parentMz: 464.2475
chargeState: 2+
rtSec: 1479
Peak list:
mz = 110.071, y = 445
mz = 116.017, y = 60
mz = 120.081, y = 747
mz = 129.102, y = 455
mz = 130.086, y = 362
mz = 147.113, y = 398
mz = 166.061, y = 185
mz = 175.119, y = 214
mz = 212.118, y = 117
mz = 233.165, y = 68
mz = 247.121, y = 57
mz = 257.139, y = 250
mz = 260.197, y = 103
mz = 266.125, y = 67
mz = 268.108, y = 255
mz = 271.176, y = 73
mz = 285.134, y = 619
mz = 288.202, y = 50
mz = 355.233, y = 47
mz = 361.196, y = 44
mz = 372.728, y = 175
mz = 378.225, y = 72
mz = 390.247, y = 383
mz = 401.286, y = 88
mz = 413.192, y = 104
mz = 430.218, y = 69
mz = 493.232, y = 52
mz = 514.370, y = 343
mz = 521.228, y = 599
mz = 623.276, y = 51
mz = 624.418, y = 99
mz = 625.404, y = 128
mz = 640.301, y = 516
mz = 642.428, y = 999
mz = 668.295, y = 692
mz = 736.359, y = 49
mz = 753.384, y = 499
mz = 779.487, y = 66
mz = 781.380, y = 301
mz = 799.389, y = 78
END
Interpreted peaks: y1 at 147.113; y2 at 260.197; b3 at 361.196; b4 at 521.228; b5 at 668.295; b6 at 781.380; y1-H2O at 129.102; y1-NH3 at 130.086; a4 at 493.232; a5 at 640.301; a6 at 753.384; F immonium at 120.081
Putative IDs:
* RFGC[+57.0215]FLK 0.98
Chemical formula: C43H66N12O9S | Calculated mass: 926.4796 Da | Precursor error: +0.9 ppm | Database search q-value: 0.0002 | Precursor neutral mass: 926.480 Da | Order not shown by the fragments: R1-G3

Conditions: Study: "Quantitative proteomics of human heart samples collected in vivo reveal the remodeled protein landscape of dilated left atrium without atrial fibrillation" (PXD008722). This sample is of Homo sapiens origin. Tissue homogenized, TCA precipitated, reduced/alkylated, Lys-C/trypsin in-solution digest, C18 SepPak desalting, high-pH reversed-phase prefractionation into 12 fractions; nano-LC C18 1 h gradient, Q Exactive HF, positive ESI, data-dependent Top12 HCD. Recorded for this sample: material: right atrium biopsy; clinical group: mitral valve regurgitation; fraction: 6. Digest: trypsin. Which fragmentation method? HCD.